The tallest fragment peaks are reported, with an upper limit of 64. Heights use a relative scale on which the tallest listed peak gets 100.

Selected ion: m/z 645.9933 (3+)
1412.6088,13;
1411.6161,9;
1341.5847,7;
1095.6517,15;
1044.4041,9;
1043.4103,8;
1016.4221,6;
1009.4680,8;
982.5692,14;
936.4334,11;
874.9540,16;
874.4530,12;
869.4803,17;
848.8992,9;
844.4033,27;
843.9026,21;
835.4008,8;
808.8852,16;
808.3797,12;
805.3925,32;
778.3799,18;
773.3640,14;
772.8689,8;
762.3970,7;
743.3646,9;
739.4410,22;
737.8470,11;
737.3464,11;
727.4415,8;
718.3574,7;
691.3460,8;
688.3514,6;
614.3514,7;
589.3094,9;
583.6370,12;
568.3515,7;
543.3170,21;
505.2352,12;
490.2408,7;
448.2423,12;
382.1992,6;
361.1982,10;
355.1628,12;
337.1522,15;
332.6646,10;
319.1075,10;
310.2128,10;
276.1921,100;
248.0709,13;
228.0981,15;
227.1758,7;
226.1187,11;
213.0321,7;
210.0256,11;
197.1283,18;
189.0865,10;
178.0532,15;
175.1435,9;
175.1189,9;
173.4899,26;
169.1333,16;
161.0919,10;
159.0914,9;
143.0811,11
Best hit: STPQFPHGVMDPVPEVAK (0.50)
Neutral mass: 1934.958 Da
Peaks accounted for:
161.0919,a2+
189.0865,b2+
543.3170,y5+
688.3514,y13++
737.3464,b14-NH3++
737.8470,b14-NH3++ M+1
739.4410,y7+
874.4530,y16++
874.9540,y16++ M+1

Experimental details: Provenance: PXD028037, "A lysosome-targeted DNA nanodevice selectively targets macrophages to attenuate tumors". The sample analysed here came from Mus musculus. Digestion was done with trypsin. These are HCD spectra acquired on Orbitrap Fusion Lumos.